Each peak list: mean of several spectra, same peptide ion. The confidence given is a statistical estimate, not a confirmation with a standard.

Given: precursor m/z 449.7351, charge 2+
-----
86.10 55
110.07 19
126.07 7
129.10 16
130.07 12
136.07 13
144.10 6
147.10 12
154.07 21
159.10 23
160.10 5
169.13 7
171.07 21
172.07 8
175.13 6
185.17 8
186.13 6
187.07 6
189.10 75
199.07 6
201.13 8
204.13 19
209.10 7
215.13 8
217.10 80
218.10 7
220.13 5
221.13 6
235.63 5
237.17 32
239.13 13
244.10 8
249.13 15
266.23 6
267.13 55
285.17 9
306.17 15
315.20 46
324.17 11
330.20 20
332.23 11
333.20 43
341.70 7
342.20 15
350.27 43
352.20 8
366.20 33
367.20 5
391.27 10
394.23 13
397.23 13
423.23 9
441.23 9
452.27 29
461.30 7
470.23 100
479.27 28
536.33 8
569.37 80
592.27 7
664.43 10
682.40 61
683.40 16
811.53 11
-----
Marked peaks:
147.10 y1 +K
204.13 y2 +G
333.20 y3 +E
470.23 y4 +H
235.63 y4^2
569.37 y5 +V
285.17 y5^2
682.40 y6 +I
341.70 y6^2
811.53 y7 +E
217.10 b2 +SE
330.20 b3 +I
129.10 y1-H2O
187.07 y2-NH3
315.20 y3-H2O
452.27 y4-H2O
664.43 y6-H2O
199.07 b2-H2O
189.10 a2
86.10 Imm-L/I
110.07 Imm-H
683.40 y6 13C
Likeliest peptide: SEIVHEGK
Reliability: 99%
Modifications: none
Molecular formula: C38H63N11O14
Share of listed intensity explained: 56%
Protein match: Fatty acid-binding protein, liver (Fabp1, P02692)
Protein positions: 39-46
Species: Rattus norvegicus
Order not fixed by the main ion series: none

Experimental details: The sample analysed here came from Rattus norvegicus. Method used for fragmentation: CID. Fragment m/z values are accurate only to about 0.5.